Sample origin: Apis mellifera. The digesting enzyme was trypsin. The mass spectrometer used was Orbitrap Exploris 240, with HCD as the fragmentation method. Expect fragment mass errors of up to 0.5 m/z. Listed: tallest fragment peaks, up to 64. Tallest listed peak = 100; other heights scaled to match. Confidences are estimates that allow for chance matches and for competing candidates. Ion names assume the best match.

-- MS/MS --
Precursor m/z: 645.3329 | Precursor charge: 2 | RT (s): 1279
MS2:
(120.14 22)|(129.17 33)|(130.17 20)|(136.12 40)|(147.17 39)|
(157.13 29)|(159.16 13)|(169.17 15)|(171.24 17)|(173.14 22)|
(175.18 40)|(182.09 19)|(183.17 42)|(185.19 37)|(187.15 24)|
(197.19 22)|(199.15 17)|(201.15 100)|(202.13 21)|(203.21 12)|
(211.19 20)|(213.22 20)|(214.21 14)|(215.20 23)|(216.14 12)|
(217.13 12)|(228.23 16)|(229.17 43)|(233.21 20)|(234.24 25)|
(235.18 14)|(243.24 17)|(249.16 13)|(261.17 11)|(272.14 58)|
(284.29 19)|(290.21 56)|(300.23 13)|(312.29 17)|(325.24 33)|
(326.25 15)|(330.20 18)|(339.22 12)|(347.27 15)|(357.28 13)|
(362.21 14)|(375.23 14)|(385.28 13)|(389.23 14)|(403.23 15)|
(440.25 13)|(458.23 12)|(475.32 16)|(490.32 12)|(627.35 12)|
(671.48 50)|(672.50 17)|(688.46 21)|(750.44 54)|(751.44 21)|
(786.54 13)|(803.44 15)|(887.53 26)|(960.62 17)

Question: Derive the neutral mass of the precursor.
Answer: The calculation (m/z − 1.00728) × 2 returns 1288.651 Da.

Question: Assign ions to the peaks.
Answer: 129.17: y1-H2O, 147.17: y1 or a2, 157.13: b2-H2O, 175.18: b2, 234.24: y2, 272.14: b3-H2O, 290.21: b3, 347.27: y3, 375.23: a4, 385.28: b4-H2O, 403.23: b4, 475.32: y4, 671.48: y6, 672.50: y6 M+1, 786.54: y7, 887.53: y8

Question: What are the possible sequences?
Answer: {"SSDITDPVQLSK": "99%"}

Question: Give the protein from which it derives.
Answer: LOW QUALITY PROTEIN: protein AATF (LOC726685, A0A7M7MWF6), residues 466 to 477.

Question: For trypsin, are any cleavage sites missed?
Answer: No missed sites.

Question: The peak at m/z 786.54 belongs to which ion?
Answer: The peak at m/z 786.54 is assigned to y7, which represents the last 7 residues (DPVQLSK), charge 1+.